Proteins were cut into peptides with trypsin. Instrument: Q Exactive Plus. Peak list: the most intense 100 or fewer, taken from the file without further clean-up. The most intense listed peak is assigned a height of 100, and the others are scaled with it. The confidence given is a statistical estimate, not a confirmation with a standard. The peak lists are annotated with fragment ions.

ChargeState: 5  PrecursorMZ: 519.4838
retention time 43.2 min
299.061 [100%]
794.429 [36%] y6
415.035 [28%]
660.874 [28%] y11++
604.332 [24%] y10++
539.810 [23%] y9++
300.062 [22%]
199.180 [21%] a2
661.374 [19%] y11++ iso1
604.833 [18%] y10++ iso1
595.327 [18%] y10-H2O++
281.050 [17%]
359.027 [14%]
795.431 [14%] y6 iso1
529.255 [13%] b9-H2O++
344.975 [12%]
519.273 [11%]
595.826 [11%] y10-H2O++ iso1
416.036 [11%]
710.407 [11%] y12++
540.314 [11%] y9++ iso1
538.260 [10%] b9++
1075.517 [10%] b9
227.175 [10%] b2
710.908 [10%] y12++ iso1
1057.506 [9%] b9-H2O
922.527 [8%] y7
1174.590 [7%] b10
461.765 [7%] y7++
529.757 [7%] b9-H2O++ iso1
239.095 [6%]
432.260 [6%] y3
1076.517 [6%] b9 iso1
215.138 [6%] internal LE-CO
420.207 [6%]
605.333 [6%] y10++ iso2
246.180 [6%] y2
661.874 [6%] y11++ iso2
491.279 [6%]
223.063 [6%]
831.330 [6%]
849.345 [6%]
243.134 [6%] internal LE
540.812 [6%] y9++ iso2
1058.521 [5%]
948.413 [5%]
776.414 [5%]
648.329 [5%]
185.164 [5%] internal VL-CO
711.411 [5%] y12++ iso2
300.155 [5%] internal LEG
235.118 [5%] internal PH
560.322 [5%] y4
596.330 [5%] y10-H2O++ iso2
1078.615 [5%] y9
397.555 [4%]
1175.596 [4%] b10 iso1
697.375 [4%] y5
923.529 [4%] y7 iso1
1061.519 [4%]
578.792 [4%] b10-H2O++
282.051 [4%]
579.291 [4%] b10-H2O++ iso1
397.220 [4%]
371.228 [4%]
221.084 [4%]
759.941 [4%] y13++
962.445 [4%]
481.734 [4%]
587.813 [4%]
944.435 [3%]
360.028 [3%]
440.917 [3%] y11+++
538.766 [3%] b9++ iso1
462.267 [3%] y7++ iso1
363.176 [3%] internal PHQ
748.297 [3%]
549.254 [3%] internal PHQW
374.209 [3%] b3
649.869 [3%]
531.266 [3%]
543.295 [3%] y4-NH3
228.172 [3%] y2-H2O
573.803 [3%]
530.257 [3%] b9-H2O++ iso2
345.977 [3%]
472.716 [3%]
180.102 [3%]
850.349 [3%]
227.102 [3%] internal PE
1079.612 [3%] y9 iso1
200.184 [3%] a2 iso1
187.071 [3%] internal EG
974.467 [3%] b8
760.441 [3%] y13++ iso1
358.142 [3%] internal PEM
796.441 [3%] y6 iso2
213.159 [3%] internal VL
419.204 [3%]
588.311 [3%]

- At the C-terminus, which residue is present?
  K, that is, lysine.

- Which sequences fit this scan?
  ILM(ox)DKPEMTVVLEGVKPHQWVK, probability 85%; ILMDKPEM(ox)TVVLEGVKPHQWVK, probability 10%
Same sequence; the site is what is uncertain.

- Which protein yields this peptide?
  Aminopeptidase (XELAEV_18043197mg, A0A974BW98), residues 593 to 614 (other genes whose proteins hold it: 2).